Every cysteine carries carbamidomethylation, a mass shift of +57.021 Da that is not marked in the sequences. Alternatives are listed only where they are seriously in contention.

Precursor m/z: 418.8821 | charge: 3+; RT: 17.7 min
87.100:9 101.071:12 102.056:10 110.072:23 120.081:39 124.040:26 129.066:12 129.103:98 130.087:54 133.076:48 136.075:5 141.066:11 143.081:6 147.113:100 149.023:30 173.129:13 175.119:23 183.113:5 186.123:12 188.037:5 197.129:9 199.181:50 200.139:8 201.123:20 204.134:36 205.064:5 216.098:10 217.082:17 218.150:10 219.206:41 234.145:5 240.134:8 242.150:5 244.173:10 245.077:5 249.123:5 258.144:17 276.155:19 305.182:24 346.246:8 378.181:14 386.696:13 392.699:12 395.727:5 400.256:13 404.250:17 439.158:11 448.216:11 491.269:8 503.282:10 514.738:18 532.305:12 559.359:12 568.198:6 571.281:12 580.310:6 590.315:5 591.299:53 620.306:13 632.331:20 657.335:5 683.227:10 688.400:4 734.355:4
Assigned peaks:
ion	m/z
y1+ +K	147.113
y3+ +AK	346.246
y5+ +ED	590.315
y7++ +GH	392.699
y9++ +DE	514.738
y10++ +I	571.281
y1-H2O+	129.103
y1-NH3+	130.087
y8-H2O++	448.216
a2+	199.181
internal DEGH	439.158
imm(E)	102.056
imm(H)	110.072
Best candidate: LIDEGHEDAKK
P(correct): 98%
Other possibilities: nothing close
Modifications: none | Elemental formula: C53H87N15O20 | Calculated monoisotopic mass: 1253.6252 Da | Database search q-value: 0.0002 | Neutral mass: 1253.624 Da

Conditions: Organism: Drosophila melanogaster. Sample conditions: material: flight muscle. Proteins were subjected to digestion with trypsin. Instrument: Q Exactive HF, HCD.